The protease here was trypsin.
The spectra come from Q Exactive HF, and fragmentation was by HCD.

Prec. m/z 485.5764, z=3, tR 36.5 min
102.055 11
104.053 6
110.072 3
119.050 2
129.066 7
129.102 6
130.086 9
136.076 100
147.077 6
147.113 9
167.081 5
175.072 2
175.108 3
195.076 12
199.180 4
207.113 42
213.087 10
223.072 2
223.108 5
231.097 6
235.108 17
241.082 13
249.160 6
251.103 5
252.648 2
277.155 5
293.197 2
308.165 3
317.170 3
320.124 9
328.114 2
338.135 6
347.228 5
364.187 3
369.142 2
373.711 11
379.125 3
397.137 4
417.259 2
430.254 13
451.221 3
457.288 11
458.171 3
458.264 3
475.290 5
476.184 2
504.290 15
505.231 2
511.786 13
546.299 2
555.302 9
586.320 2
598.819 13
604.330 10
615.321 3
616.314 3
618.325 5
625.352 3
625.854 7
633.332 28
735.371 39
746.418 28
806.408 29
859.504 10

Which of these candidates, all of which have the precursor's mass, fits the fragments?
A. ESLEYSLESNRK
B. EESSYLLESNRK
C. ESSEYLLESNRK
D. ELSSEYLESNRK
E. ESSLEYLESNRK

Candidate B.

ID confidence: high, 99%
Peak labels: 147.113: y1, 417.259: y3, 504.290: y4, 252.648: y4^2, 633.332: y5, 317.170: y5^2, 746.418: y6, 373.711: y6^2, 859.504: y7, 430.254: y7^2, 511.786: y8^2, 555.302: y9^2, 598.819: y10^2, 129.102: y1-H2O, 130.086: y1-NH3, 615.321: y5-H2O, 308.165: y5-H2O^2, 546.299: y9-H2O^2, 241.082: b2-H2O, 328.114: b3-H2O, 102.055: a1, 231.097: a2, 147.077: int(SS-CO), 175.072: int(SS), 223.108: int(SY-CO), 249.160: int(YL-CO), 251.103: int(SY), 277.155: int(YL), 320.124: int(SSY-H2O), 338.135: int(SSY), 364.187: int(SYL), 451.221: int(SSYL), 136.076: immonium Y